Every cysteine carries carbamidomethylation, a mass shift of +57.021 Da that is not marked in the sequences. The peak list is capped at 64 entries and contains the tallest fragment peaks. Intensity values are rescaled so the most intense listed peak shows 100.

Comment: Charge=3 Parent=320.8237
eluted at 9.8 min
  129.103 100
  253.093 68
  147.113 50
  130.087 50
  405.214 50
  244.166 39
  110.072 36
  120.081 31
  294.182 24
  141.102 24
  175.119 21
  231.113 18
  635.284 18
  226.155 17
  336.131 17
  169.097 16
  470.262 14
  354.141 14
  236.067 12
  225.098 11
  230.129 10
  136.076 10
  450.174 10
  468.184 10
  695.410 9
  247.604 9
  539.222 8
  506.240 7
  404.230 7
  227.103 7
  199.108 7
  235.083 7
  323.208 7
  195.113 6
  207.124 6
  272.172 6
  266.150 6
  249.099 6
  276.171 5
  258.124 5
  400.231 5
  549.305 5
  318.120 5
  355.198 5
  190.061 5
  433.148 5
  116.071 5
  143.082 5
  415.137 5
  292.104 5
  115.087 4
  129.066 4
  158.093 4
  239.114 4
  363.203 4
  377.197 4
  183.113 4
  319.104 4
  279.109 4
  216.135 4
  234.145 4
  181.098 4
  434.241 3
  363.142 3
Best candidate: DHTNAQFK
Confidence in the match: high, 99%
Cleavages seen: 6 of 7
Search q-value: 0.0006
Protein: NADH dehydrogenase [ubiquinone] iron-sulfur protein 3, mitochondrial (Ndufs3, Q9DCT2)
Organism: Mus musculus
Residues the ladder does not order: D1-H2
What each peak is:
* 129.103 = y1-H2O
* 253.093 = b2
* 147.113 = y1
* 130.087 = y1-NH3
* 405.214 = y3-NH3
* 110.072 = immonium H
* 120.081 = immonium F
* 294.182 = y2
* 336.131 = b3-H2O
* 354.141 = b3
* 225.098 = a2
* 450.174 = b4-H2O
* 468.184 = b4
* 539.222 = b5
* 404.230 = y3-H2O
* 235.083 = b2-H2O
* 276.171 = y2-H2O
* 239.114 = HT internal

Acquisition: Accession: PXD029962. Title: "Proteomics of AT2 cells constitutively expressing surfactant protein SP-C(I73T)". Species of origin: Mus musculus. Conditions of this sample: strain: C57BL/6J; material: isolated lung alveolar type 2 cells; genotype: Sftpc I73T knock-in with Emc3 deletion in AT2 cells (I73T/CreERT;Emc3 flox/flox). Digestion protease: trypsin. MS2 spectra: HCD, acquired on Q Exactive HF.